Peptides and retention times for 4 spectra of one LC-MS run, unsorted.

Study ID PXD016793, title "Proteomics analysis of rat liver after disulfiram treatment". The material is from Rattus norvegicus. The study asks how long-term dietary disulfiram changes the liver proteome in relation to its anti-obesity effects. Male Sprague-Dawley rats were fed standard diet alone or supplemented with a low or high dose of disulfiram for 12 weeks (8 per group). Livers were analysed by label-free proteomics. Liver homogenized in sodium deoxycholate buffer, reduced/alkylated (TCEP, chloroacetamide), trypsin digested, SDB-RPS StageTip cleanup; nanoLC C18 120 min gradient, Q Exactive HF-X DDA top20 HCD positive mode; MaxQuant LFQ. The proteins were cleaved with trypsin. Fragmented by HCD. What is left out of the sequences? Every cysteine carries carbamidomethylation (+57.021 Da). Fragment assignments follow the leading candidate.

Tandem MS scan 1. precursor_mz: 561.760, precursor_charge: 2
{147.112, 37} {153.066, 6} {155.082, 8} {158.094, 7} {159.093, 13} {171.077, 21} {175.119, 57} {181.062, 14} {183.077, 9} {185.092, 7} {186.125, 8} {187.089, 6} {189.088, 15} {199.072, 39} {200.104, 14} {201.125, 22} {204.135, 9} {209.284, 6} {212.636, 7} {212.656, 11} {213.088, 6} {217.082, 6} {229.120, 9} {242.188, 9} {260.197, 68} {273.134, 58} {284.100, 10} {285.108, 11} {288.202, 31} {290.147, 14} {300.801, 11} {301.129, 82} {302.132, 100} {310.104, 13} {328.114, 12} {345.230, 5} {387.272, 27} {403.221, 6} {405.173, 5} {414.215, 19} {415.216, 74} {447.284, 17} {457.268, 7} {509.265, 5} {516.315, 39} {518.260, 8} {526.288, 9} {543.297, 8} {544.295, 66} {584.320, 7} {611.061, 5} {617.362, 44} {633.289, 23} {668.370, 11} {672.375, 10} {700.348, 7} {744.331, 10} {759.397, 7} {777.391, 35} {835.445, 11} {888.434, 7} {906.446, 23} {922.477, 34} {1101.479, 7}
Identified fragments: 158.094 -> y_1-NH3, 175.119 -> y_1, 189.088 -> a_2, 199.072 -> b_2-H2O, 217.082 -> b_2, 288.202 -> y_2, 328.114 -> b_3-H2O, 387.272 -> y_3, 516.315 -> y_4, 617.362 -> y_5, 777.391 -> y_6
Proposed peptide: ESECTEVLR
Certainty: near certain, 99%
Other contenders: none
RT (min): 44.9

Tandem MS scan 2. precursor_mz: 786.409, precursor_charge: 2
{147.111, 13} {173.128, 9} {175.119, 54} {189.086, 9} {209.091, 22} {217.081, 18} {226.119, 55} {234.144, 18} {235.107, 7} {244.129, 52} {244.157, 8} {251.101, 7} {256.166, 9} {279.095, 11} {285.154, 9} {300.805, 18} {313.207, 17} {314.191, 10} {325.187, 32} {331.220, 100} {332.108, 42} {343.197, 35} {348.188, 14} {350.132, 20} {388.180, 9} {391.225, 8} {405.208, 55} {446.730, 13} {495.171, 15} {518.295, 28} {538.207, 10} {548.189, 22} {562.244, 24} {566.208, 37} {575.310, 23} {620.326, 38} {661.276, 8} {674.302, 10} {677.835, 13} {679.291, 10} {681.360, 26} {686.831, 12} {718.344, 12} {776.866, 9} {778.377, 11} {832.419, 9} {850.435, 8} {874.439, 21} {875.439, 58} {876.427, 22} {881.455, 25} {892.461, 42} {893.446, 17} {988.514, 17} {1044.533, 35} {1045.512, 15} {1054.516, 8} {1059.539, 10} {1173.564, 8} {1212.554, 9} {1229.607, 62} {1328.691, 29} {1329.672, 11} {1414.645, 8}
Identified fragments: 147.111 -> y_1, 226.119 -> b_2-H2O, 234.144 -> y_2, 244.129 -> b_2, 285.154 -> internal VGQ, 325.187 -> b_3-H2O, 343.197 -> b_3, 348.188 -> y_3, 388.180 -> y_4-NH3, 405.208 -> y_4, 518.295 -> y_5, 575.310 -> b_10-H2O++, 674.302 -> b_6-NH3, 681.360 -> y_6, 778.377 -> b_7, 874.439 -> b_8-NH3, 1044.533 -> y_9, 1054.516 -> b_9, 1229.607 -> y_11, 1328.691 -> y_12
Proposed peptide: DKVGQYSLYIGNSK
Certainty: near certain, 99%
Other contenders: none
Apparently also in the isolation window: SEDYALPSYVDRR/2 at m/z 785.88, with 175.119 -> y_1, 217.081 -> b_2, 331.220 -> y_2, 332.108 -> b_3, 495.171 -> b_4, 566.208 -> b_5, 679.291 -> b_6, 892.461 -> y_7
RT (min): 75.8

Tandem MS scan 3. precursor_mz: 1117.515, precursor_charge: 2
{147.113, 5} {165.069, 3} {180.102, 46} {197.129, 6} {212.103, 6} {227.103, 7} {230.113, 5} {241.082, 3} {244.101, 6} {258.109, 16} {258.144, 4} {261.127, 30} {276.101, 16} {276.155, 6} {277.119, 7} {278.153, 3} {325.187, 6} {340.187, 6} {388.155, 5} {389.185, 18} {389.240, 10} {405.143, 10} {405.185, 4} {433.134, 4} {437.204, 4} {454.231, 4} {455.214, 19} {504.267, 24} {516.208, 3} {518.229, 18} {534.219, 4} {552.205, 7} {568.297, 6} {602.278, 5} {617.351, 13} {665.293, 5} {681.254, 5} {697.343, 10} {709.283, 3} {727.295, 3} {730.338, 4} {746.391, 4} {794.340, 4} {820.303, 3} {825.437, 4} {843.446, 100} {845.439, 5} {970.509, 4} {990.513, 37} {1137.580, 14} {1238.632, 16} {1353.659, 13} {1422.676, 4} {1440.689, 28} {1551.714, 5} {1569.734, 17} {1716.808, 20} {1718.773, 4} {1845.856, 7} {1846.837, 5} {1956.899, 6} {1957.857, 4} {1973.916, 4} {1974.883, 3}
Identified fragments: 147.113 -> y_1, 197.129 -> b_2-CH4SO, 227.103 -> internal PE, 230.113 -> internal QE-CO, 258.109 -> internal QE, 258.144 -> y_2-H2O, 261.127 -> b_2, 276.101 -> internal M[+15.9949]Q, 276.155 -> y_2, 277.119 -> internal EF, 325.187 -> b_3-CH4SO, 340.187 -> internal PEI, 389.185 -> b_3, 389.240 -> y_3, 405.143 -> internal M[+15.9949]QE, 454.231 -> b_4-CH4SO, 455.214 -> internal PEID, 504.267 -> y_4, 518.229 -> b_4, 534.219 -> internal QEFE, 568.297 -> internal PEIDL, 617.351 -> y_5, 665.293 -> b_5, 697.343 -> internal PEIDLE, 730.338 -> b_6-CH4SO, 746.391 -> y_6, 794.340 -> b_6, 825.437 -> y_7-H2O, 843.446 -> y_7, 990.513 -> y_8, 1137.580 -> y_9, 1238.632 -> y_10, 1353.659 -> y_11, 1422.676 -> y_12-H2O, 1440.689 -> y_12, 1551.714 -> y_13-H2O, 1569.734 -> y_13, 1716.808 -> y_14, 1845.856 -> y_15, 1973.916 -> y_16
Proposed peptide: IM[+15.9949]QEFESDTFFPEIDLEK
Certainty: near certain, 99%
Other contenders: none
RT (min): 134.8

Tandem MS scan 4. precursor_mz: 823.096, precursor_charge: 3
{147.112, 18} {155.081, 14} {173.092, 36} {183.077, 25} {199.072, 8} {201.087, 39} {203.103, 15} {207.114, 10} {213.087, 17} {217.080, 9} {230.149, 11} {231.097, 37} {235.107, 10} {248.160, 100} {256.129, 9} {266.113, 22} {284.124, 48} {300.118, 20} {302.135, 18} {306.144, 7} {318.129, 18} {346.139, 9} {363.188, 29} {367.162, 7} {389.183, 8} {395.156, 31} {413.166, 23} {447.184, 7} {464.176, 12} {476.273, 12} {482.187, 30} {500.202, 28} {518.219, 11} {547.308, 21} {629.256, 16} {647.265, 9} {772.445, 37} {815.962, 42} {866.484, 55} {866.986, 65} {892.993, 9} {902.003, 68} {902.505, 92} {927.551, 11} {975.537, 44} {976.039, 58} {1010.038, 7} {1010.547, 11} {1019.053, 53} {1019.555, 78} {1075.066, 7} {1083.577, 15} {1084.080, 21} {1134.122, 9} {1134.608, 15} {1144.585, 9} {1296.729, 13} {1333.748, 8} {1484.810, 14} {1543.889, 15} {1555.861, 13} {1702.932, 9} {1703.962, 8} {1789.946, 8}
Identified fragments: 147.112 -> y_1, 173.092 -> a_2, 183.077 -> b_2-H2O, 199.072 -> internal ES-H2O, 201.087 -> b_2, 203.103 -> internal TE-CO, 207.114 -> internal SF-CO, 213.087 -> internal TE-H2O, 217.080 -> internal ES, 230.149 -> y_2-H2O, 231.097 -> internal TE, 235.107 -> internal SF, 248.160 -> y_2, 284.124 -> b_3-H2O, 300.118 -> internal TES-H2O, 302.135 -> b_3, 306.144 -> internal SFA, 318.129 -> internal TES, 363.188 -> y_3, 413.166 -> b_4-H2O, 476.273 -> y_4, 500.202 -> b_5-H2O, 547.308 -> y_5, 647.265 -> b_6-H2O, 772.445 -> y_14++, 815.962 -> y_15++, 866.484 -> y_16++, 866.986 -> y_16++ M+1, 892.993 -> y_17-H2O++, 902.003 -> y_17++, 902.505 -> y_17++ M+1, 927.551 -> y_9, 975.537 -> y_18++, 976.039 -> y_18++ M+1, 1010.547 -> y_19-NH3++, 1019.053 -> y_19++, 1019.555 -> y_19++ M+1, 1075.066 -> y_20-NH3++, 1083.577 -> y_20++, 1084.080 -> y_20++ M+1, 1333.748 -> y_12, 1543.889 -> y_14
Proposed peptide: EATESFATSPLSYRPVAIALDTK
Certainty: near certain, 99%
Other contenders: none
RT (min): 124.3